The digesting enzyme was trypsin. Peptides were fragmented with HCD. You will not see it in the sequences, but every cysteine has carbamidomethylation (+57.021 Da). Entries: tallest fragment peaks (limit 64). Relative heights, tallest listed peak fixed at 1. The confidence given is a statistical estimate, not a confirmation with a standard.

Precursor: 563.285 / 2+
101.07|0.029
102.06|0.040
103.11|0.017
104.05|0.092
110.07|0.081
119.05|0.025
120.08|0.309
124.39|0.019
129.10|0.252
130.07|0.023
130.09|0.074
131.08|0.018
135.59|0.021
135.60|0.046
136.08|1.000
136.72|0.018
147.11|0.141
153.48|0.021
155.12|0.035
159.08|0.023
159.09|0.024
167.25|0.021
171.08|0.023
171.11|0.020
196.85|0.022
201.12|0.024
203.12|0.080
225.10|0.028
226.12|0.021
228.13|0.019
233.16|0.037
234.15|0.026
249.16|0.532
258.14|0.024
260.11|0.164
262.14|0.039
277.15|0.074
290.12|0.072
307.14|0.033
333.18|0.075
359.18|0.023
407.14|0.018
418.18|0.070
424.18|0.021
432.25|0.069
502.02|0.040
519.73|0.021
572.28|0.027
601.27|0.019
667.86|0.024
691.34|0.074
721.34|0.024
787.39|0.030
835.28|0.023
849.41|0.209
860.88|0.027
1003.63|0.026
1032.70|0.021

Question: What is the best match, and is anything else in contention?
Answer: YLSAMQVADK
Estimated probability: 0.99

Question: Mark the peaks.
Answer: imm Q 101.07, imm M 104.05, y1-H2O 129.10, y1-NH3 130.09, int SA-CO 131.08, imm Y 136.08, y1 147.11, int SA 159.08, int VA 171.11, int LS 201.12, int QV 228.13, a2 249.16, int MQ 260.11, y2 262.14, b2 277.15, int SAM 290.12, y3 333.18, int MQV 359.18, int SAMQ 418.18, y4 432.25, y6 691.34, y8 849.41

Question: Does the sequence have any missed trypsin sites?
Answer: Zero missed sites.

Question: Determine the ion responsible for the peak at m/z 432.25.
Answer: m/z 432.25 represents y4, namely the last 4 residues (VADK), charge 1+.

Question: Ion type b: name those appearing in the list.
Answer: b2.

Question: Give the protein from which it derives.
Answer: Beta-catenin-like protein 1 (Ctnnbl1, Q9CWL8), residues 448 to 457.